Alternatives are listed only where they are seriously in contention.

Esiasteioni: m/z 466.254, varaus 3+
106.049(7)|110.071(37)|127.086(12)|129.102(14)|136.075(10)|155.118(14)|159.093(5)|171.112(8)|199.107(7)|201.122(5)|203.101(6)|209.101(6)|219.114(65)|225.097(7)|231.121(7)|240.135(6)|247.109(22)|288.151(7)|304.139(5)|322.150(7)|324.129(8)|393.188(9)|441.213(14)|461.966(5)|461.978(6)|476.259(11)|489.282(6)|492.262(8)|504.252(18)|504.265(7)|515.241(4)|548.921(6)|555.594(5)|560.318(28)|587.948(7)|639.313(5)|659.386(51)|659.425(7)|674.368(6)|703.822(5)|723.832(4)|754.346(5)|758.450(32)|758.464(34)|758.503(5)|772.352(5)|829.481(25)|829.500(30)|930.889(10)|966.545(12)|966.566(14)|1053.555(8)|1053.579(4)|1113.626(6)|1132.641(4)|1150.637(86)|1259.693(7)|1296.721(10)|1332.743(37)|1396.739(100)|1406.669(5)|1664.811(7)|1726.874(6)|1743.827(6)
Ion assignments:
  489.282 y(5)
  560.318 y(6) +A
  659.386 y(7) +V
  758.450 y(8) +V
  829.481 y(9) +A
  966.545 y(10) +H
  1053.579 y(11) +S
  1150.637 y(12) +P
  247.109 b(2) +M(ox)V
  1132.641 y(12)-H2O
  504.252 b(5)-CH4SO
  219.114 a(2)
  1396.739 precursor
  304.139 int PSH-H2O
  322.150 int PSH
  393.188 int PSHA
  110.071 immonium H
Sequences that fit:
1. M(ox)VPSHAVVARTVGG [0.99]
Formula: C59H101N19O18S | Calculated mass: 1395.7293 Da | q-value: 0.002 | Organism: Bos taurus | Precursor neutral mass: 1395.740 Da | Residues whose order the peaks leave open: M1-V2, R10-G14

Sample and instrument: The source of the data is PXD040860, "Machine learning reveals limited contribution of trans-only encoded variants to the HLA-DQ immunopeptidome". The analysed material came from Homo sapiens. Sample details: run type: fraction series; strain: IHW09090; material: HLA-homozygous B lymphoblastoid cells; medium: RPMI with 15% fetal bovine serum and sodium pyruvate; extract: HLA-DQ-bound peptides (SPVL3 antibody affinity eluate); fraction: RP-HPLC fraction 17. Keep in mind that nobody digested this sample with a protease before measuring it. The data come from TripleTOF 5600.